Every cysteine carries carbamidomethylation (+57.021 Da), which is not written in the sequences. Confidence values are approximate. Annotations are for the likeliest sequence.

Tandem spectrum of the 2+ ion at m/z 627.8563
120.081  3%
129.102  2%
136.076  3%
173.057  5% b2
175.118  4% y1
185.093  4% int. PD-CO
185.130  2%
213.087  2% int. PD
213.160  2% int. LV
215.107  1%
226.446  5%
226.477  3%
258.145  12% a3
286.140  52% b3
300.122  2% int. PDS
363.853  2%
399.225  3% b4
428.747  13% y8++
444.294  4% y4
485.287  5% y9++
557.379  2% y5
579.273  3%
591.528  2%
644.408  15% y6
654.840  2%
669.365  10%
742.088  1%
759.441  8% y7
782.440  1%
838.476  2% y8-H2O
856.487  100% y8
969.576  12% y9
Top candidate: DGLLPDSLGLVR - confident
Modified residues: none; Calculated mass: 1253.6980 Da; Mass error: +0.1 ppm; Intensity explained: 86%; Cleavages seen: 8 of 11; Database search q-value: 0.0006

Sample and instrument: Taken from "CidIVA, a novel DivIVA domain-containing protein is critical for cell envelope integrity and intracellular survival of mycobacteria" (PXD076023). Experimental condition: organism: Mycobacterium smegmatis; material: cell lysate immunoprecipitate; treatment: anti-FLAG pull-down; time: 12 h growth. enzyme=trypsin. MS instrument: orbitrap | fragmentation: HCD.